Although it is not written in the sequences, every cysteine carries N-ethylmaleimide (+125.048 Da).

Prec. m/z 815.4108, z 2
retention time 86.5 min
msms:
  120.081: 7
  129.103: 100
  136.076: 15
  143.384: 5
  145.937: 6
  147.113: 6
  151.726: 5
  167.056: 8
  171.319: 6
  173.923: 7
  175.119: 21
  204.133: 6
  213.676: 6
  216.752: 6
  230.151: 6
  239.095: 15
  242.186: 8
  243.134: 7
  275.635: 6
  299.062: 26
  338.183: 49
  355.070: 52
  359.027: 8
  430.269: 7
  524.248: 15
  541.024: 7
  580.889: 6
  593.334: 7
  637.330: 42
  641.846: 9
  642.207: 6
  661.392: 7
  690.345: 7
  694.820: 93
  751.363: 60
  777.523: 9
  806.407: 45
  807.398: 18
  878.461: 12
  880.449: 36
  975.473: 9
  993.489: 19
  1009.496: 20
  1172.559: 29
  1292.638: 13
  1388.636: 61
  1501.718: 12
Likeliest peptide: KISEYEKDLGEYR, probability 99%
Theoretical neutral mass: 1628.8046 Da
Mass error: +1.5 ppm
Intensity explained: 60%
Bonds covered: 10 of 12
Source protein: Kinesin heavy chain (Khc, P17210)
Position in protein: 645-657
Order not shown by the fragments: S3-E4, G10-E11
Annotation: y11++ at 694.82 | y11 at 1388.64 | y12++ at 751.36 | y2 at 338.18 | p-H2O++ at 806.41 | y5 at 637.33 | y7 at 880.45 | y9 at 1172.56 | y1 at 175.12 | y8 at 1009.50 | b8 at 993.49 | immonium Y at 136.08 | y4 at 524.25 | b11 at 1292.64 | b7 at 878.46 | y12 at 1501.72 | b8-H2O at 975.47 | b2 at 242.19

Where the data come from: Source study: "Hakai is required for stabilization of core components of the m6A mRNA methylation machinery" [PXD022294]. In terms of species, the sample is from Drosophila melanogaster. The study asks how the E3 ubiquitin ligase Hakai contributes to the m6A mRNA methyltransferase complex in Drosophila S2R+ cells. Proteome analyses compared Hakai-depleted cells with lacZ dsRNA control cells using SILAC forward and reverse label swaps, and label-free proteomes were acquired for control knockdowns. Experimental condition: strain: S2R+; material: cells; genotype: control knockdown (lacZ dsRNA). Peptides were produced with trypsin as the protease. The measurements used Q Exactive Plus as the mass spectrometer and HCD for fragmentation.